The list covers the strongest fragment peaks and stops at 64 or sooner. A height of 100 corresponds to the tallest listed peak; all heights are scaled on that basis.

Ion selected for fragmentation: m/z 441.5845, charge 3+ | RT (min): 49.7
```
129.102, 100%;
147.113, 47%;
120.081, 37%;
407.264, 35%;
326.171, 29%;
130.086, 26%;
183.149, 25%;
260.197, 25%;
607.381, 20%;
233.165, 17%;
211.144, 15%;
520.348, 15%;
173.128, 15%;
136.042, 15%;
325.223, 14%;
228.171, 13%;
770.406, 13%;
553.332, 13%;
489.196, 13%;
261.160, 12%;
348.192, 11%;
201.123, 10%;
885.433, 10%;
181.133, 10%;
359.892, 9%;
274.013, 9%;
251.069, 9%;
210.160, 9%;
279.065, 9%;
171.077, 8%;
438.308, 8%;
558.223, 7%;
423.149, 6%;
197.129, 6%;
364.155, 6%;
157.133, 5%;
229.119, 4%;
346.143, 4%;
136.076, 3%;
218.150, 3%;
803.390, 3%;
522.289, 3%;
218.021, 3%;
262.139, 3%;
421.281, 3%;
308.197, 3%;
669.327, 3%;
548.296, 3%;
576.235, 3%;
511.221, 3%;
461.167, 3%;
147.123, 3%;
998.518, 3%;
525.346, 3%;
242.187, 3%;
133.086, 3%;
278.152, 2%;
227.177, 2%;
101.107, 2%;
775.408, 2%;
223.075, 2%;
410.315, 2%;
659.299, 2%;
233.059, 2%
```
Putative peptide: KVPLDM(+31.99)SLFLK [90%]
Mods: dioxidation on M6 | Chemical formula: C61H103N13O17S | Monoisotopic mass: 1321.7316 Da | Bond coverage: 9 of 10 | From protein: Unconventional myosin-Va (Myo5a, Q99104) | Protein positions: 1147-1157 | Order not shown by the fragments: K1-V2
Peak labels:
101.107: a1
120.081: F immonium
129.102: y1-H2O
130.086: y1-NH3
147.113: y1
173.128: int SL-CO
197.129: int VP
201.123: int SL
210.160: b2-H2O
211.144: b2-NH3
223.075: int M(+31.99)S-CO
228.171: b2
229.119: int LD
233.059: int M(+31.99)S-H2O
233.165: int LF-CO
242.187: y2-H2O
251.069: int M(+31.99)S
260.197: y2
261.160: int LF
279.065: int DM(+31.99)
308.197: b3-NH3
325.223: b3
326.171: int PLD
346.143: int M(+31.99)SL-H2O
348.192: int SLF
364.155: int M(+31.99)SL
407.264: y3
410.315: a4
421.281: b4-NH3
438.308: b4
511.221: int M(+31.99)SLF
520.348: y4
548.296: y9^2+
553.332: b5
576.235: int PLDM(+31.99)S
607.381: y5
770.406: y6
803.390: b7
885.433: y7
998.518: y8

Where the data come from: The sample is from Mus musculus. Recorded for this sample: material: brain lysate; extract: RNA pulldown eluate (biotin elution). Proteins were proteolysed with trypsin. MS instrument: Q Exactive HF.